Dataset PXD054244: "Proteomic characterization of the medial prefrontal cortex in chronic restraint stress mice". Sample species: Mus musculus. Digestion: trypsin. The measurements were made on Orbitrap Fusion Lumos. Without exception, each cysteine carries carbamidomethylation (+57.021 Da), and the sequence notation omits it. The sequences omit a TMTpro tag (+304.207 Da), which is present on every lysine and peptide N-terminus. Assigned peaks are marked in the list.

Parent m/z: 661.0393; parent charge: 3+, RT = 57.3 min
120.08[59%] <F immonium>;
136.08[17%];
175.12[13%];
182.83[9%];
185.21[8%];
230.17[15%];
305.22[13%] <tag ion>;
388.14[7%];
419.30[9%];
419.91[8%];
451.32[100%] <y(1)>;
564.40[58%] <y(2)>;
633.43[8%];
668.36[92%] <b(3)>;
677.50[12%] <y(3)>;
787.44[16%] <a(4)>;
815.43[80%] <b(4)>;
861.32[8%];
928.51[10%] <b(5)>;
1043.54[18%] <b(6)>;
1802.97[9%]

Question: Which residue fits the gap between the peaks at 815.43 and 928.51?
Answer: With a residue mass of 113.08, leucine or isoleucine (L/I) matches the gap of 113.08.

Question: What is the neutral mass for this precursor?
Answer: 1980.096 Da, i.e. (m/z − 1.00728) × 3.

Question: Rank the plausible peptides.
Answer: FTDFIDTCLIK
Confidence: almost certain
Runners-up: n/a

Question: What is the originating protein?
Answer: Misshapen-like kinase 1 (Mink1, Q9JM52), residues 262 to 272.